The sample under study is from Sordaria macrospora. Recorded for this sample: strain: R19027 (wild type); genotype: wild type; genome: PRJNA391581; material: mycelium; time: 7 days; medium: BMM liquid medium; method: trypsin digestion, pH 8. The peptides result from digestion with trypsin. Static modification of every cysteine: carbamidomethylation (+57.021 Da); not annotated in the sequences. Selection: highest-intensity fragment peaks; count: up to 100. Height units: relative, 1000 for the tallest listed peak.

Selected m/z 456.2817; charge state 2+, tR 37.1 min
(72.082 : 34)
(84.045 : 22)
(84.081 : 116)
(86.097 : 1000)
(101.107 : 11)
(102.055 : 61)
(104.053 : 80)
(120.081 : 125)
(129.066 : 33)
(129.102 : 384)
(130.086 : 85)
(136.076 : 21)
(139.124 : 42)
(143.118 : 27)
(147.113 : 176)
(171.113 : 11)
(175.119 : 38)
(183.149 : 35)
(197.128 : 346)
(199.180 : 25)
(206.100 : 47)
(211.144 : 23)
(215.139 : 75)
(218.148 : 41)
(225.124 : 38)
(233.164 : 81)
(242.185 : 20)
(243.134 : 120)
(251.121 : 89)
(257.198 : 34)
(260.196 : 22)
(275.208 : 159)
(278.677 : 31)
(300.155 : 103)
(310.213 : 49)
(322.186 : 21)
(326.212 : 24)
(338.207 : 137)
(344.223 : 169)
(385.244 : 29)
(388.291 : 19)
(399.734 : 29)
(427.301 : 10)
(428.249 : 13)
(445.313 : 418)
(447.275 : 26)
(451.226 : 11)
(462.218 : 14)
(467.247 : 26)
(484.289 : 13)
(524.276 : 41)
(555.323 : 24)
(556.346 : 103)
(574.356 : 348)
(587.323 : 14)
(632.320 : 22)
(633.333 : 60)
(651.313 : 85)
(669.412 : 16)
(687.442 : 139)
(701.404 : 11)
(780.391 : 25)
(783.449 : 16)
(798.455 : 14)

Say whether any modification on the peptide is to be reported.
Yes. To report: cyclisation to pyroglutamate on the N-terminus.

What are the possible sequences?
(-17.03)-QILEGIKK
Confidence: 99%

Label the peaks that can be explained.
84.05,a1+
84.08,K-NH3 immonium
86.10,L/I immonium
101.11,K immonium
102.06,E immonium
129.10,y1-H2O+
130.09,y1-NH3+
143.12,internal GI-CO
147.11,y1+
171.11,internal GI
197.13,a2+
215.14,internal LE-CO
225.12,b2+
242.19,internal IK
243.13,internal LE
257.20,y2-H2O+
275.21,y2+
278.68,y5-H2O++
300.16,internal LEG
310.21,a3+
338.21,b3+
344.22,y6++
388.29,y3+
427.30,y4-H2O+
428.25,internal EGIK
445.31,y4+
447.28,precursor-H2O++
467.25,b4+
524.28,b5+
556.35,y5-H2O+
574.36,y5+
687.44,y6+